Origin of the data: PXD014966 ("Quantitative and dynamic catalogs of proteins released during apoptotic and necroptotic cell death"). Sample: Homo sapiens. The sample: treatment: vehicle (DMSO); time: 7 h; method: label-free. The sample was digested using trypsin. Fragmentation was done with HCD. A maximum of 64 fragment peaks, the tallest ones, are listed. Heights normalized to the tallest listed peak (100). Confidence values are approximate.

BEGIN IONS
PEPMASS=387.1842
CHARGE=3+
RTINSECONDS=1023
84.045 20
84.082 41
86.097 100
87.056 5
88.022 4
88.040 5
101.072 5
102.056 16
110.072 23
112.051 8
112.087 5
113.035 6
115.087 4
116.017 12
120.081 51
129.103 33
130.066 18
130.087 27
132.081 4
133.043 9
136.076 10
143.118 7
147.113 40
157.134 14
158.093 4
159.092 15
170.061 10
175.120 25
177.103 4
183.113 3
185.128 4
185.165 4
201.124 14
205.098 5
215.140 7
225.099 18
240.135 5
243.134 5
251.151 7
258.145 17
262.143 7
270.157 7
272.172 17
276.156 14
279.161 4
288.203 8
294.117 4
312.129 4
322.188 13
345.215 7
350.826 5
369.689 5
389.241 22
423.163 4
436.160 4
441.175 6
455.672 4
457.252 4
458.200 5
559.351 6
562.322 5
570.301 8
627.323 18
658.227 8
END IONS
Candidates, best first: {"SHSEC(cam)GIIEK": "firm, 99%"}
Modified residues: carbamidomethylation on C5; Formula: C47H78N14O18S; Monoisotopic mass: 1158.5339 Da; Bond coverage: 8 of 9; Taxon: Homo sapiens; Measured neutral mass: 1158.531 Da; Order not fixed by the main ion series: S1-H2
Labelled peaks: imm. E-H2O = 84.05; imm. K-NH3 = 84.08; imm. L/I = 86.10; imm. E = 102.06; imm. H = 110.07; y1-H2O = 129.10; y1-NH3 = 130.09; imm. C(cam) = 133.04; y1 = 147.11; b2 = 225.10; y2-H2O = 258.15; y2 = 276.16; b3 = 312.13; y3 = 389.24; b4-H2O = 423.16; b4 = 441.18; y5 = 559.35; b6 = 658.23